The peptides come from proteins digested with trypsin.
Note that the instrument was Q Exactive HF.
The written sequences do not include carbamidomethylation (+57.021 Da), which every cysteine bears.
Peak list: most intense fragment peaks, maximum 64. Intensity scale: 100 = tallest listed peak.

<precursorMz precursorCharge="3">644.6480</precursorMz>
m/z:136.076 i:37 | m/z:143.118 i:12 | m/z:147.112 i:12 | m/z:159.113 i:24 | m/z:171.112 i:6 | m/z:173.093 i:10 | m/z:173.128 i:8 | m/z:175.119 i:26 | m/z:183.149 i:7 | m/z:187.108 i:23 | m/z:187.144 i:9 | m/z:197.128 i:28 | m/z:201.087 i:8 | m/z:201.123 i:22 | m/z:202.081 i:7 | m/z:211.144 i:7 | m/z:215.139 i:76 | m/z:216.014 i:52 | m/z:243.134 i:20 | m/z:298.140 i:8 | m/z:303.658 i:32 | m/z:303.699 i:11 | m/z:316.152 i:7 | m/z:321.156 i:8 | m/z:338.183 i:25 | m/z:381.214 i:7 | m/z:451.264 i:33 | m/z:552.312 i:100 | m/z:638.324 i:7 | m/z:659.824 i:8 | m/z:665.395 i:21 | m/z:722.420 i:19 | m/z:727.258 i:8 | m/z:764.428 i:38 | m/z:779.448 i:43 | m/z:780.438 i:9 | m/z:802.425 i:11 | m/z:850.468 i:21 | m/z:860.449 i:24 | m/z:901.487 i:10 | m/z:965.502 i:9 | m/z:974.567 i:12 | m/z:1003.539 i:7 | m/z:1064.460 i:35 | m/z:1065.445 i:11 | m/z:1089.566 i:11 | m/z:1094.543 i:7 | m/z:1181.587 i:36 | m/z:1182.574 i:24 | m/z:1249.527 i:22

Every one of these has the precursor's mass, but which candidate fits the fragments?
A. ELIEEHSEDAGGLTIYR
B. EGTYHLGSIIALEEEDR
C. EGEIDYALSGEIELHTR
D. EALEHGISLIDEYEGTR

A: ELIEEHSEDAGGLTIYR. Matching b and y ions: 13 for A, 1 for B, 1 for C and 3 for D.

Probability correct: 0.99
Fragment annotation: 136.08 (Y immonium); 143.12 (int GL-CO); 171.11 (int GL); 175.12 (y1); 215.14 (a2); 243.13 (b2); 321.16 (y2-NH3); 338.18 (y2); 381.21 (y7-H2O++); 451.26 (y3); 552.31 (y4); 659.82 (y12++); 665.40 (y5); 722.42 (y6); 779.45 (y7); 850.47 (y8); 965.50 (y9); 1064.46 (b9-H2O); 1094.54 (y10); 1181.59 (y11); 1249.53 (b12-H2O)